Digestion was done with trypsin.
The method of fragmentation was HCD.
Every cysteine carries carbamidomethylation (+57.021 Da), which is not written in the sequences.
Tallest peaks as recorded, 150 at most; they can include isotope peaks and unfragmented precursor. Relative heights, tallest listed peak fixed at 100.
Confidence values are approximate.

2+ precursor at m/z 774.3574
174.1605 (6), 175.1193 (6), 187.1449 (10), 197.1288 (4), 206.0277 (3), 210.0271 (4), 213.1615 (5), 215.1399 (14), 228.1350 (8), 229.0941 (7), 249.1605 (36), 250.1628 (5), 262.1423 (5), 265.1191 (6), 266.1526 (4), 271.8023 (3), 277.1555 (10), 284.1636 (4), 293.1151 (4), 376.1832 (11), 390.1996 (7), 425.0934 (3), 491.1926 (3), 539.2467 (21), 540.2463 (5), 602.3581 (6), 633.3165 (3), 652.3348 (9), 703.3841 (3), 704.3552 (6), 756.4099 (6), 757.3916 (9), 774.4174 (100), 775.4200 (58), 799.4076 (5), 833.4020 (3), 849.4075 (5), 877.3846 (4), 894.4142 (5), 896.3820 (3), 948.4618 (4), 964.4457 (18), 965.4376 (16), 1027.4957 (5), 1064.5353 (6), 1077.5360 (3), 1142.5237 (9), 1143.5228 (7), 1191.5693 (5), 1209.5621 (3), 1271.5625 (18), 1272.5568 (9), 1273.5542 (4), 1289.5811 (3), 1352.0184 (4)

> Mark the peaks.
262.1423  y2 +DK
376.1832  y3 +N
539.2467  y4 +Y
652.3348  y5 +I
799.4076  y6 +F
1027.4957  y8 +NN
1142.5237  y9 +D
1271.5625  y10 +E
277.1555  b2 +IY
896.3820  b7
249.1605  a2
491.1926  int DNNF
250.1628  a2 13C
540.2463  y4 13C
1143.5228  y9 13C
1272.5568  y10 13C
1273.5542  y10 13C2

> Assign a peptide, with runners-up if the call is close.
IYEDNNFIYNDK (confidence 0.99)

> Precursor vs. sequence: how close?
The m/z calculates to 774.3543, so the error is +4.0 ppm.